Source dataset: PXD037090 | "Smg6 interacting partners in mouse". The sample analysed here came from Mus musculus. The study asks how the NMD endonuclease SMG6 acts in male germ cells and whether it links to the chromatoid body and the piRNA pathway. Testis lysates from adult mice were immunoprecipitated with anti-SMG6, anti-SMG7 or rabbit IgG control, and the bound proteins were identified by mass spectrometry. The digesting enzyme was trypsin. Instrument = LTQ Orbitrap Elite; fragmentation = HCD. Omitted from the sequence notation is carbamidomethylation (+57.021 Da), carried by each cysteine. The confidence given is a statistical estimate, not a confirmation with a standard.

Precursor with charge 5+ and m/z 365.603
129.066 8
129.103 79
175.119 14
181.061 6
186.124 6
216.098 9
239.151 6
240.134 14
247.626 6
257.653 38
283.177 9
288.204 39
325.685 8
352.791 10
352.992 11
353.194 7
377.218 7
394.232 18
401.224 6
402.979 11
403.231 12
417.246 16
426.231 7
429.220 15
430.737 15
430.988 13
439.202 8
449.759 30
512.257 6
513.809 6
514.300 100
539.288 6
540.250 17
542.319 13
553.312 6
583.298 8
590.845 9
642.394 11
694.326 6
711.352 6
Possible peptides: {"SQNRGTPGKGAQKPELR": "very high"}
Backbone bonds with an ion: 10 of 16 | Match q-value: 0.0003 | Order not fixed by the main ion series: S1-Q2, N3-T6, G10-Q12
Peak labels:
- int(GA), 129.07
- y1, 175.12
- int(GK), 186.12
- b2, 216.10
- y4²⁺, 257.65
- int(PGK), 283.18
- y2, 288.20
- y6-NH3²⁺, 377.22
- y11³⁺, 394.23
- y3, 417.25
- int(NRGT), 429.22
- y8²⁺, 449.76
- y9²⁺, 513.81
- y4, 514.30
- y10²⁺, 542.32
- y11²⁺, 590.85
- y5, 642.39